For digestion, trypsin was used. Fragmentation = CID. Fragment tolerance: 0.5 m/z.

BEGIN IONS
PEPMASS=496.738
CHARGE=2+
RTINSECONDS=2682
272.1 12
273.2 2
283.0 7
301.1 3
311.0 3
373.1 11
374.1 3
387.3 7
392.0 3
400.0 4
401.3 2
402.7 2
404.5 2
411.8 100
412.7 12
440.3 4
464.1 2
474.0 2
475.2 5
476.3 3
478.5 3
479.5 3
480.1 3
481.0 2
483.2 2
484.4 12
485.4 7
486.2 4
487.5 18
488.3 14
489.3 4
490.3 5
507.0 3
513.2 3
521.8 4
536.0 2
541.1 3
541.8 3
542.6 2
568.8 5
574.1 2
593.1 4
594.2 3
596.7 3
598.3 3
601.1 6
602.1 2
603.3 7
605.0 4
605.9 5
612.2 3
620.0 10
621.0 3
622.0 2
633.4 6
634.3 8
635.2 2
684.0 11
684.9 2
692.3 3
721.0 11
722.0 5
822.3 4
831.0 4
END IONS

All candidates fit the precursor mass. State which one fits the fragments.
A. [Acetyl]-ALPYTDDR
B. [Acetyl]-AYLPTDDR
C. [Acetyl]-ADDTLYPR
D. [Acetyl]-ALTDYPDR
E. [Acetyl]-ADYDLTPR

[Acetyl]-ADYDLTPR, labeled E. The b and y ions that match come to 2 for A, 3 for B, 3 for C, 3 for D and 10 for E.

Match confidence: confident, 99%
Ion assignments: 272.1 (y2), 373.1 (y3), 392.0 (b3), 487.5 (parent-H2O^2+), 507.0 (b4), 601.1 (y5), 620.0 (b5), 621.0 (b5 isotope), 721.0 (b6), 722.0 (b6 isotope)